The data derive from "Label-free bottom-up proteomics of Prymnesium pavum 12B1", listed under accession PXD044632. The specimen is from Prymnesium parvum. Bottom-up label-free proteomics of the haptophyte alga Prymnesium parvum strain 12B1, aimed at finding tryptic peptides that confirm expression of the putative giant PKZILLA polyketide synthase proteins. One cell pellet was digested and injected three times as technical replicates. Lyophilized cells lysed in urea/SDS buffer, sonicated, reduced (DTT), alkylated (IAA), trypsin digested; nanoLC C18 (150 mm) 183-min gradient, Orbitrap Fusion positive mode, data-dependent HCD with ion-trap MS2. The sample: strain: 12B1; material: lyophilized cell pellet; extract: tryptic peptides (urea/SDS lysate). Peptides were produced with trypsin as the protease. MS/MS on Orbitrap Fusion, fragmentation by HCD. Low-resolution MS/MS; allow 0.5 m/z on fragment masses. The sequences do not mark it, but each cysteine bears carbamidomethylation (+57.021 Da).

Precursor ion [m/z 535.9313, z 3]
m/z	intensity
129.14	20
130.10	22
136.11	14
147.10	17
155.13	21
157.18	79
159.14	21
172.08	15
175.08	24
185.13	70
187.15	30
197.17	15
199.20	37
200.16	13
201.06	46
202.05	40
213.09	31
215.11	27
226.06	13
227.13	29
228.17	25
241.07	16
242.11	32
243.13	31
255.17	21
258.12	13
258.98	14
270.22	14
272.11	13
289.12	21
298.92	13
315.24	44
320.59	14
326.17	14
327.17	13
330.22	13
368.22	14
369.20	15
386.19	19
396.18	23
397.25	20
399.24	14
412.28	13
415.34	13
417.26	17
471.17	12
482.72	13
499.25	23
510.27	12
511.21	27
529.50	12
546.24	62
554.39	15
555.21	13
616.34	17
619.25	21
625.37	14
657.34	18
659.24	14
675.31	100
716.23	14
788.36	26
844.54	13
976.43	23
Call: ALSNLMSTLEEQNR
Confidence in the match: 99%
Alternative assignments: n/a
PTMs: none
Chemical formula: C65H112N20O25S
Calculated monoisotopic mass: 1604.7828 Da
Share of listed intensity explained: 34%
Bonds covered: 11 of 13
Source protein: S1 motif domain-containing protein (AB1Y20_001434, A0AB34KBN9)
Location: 307-320
Species: Prymnesium parvum
Neutral mass: 1604.772 Da
Order taken from the database: A1-L2, S7-T8
Fragment assignments:
- a2, 157.18
- y1, 175.08
- b2, 185.13
- b3, 272.11
- y2, 289.12
- b4, 386.19
- y3, 417.26
- b5, 499.25
- y4, 546.24
- y9++, 554.39
- y5, 675.31
- b13++, 716.23
- y6, 788.36
- y8, 976.43